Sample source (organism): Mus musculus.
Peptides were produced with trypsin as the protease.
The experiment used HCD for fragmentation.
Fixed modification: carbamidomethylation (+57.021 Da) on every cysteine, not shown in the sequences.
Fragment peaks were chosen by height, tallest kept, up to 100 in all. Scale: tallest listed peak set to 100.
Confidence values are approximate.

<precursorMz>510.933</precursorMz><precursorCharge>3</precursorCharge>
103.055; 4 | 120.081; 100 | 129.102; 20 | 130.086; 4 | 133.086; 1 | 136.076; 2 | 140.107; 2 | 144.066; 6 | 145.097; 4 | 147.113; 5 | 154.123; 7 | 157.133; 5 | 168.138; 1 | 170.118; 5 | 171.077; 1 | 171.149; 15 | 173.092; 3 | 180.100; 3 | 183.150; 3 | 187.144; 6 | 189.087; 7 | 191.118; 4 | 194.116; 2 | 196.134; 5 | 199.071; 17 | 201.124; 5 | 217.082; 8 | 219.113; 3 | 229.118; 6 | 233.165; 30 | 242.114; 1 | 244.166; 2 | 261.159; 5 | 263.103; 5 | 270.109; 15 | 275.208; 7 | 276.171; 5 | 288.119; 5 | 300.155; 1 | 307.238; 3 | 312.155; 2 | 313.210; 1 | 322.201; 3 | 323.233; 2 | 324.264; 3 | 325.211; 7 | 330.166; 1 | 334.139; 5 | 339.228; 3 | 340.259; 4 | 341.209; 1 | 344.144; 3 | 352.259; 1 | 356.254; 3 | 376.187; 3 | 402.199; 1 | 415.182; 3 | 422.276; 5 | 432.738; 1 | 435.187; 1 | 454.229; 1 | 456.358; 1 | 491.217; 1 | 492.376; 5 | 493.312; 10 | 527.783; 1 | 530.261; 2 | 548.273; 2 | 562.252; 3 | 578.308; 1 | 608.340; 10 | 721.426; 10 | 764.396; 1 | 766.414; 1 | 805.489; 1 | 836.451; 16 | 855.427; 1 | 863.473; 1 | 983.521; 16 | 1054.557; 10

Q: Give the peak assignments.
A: 120.081 imm. F | 129.102 y_1-H2O | 130.086 y_1-NH3 | 145.097 internal TA-CO | 147.113 y_1 | 173.092 internal TA | 189.087 internal DT-CO | 191.118 internal AF-CO | 199.071 internal DT-H2O | 201.124 internal LD-CO | 217.082 internal DT | 219.113 internal AF | 229.118 internal LD | 233.165 a_2 | 261.159 b_2 | 263.103 internal FD | 270.109 internal DTA-H2O | 275.208 y_2 | 276.171 internal FK | 288.119 internal DTA | 300.155 internal LDA | 312.155 internal LDT-H2O | 330.166 internal LDT | 334.139 internal AFD | 344.144 internal DLD | 376.187 b_3 | 415.182 internal DLDA | 422.276 y_3 | 435.187 internal DTAF | 491.217 internal FDLD | 493.312 y_4 | 527.783 y_9(2+) | 530.261 b_5-H2O | 548.273 b_5 | 578.308 y_10(2+) | 608.340 y_5 | 721.426 y_6 | 836.451 y_7 | 983.521 y_8 | 1054.557 y_9

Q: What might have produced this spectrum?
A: FLDTAFDLDAFKK, probability 0.99

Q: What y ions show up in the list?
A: y1, y2, y3, y4, y5, y6, y7, y8, y9 and y10.

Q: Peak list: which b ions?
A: b2, b3 and b5.

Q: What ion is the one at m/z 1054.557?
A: m/z 1054.557 = y_9; the last 9 residues (AFDLDAFKK), charge 1+.